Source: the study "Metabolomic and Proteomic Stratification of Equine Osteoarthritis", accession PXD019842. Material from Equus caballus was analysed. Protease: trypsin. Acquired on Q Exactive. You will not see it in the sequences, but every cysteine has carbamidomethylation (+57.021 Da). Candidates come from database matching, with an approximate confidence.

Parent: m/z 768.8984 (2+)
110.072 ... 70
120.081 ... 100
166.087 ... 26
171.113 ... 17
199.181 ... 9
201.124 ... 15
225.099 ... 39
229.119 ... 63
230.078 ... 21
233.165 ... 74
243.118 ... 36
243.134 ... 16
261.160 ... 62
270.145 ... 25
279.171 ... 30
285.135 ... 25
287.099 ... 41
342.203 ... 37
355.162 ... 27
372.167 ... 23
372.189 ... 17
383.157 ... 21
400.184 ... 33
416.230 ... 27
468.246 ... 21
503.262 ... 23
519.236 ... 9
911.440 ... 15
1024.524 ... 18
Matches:
1) IGNDLLNFFSHFI: secure, 99%
Modified residues: none
Chemical formula: C74H105N17O19
Monoisotopic mass: 1535.7773 Da
Cleavages seen: 7 of 12
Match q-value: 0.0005
From protein: Apolipoprotein A-II (APOA2, P83704)
Position in protein: 56-68
Species: Equus caballus
Observed mass: 1535.782 Da
Specificity: one end was not made by the enzyme
Residues whose order the peaks leave open: I1-G2, N3-D4, N7-F9, F12-I13
Ion assignments:
H immonium	110.072
F immonium	120.081
b2	171.113
y2-H2O	261.160
y2	279.171
internal GND	287.099
internal DLL	342.203
internal FSH	372.167
a4	372.189
b4-NH3	383.157
b4	400.184
y3	416.230
y4	503.262
internal FFSH	519.236
y7	911.440
y8	1024.524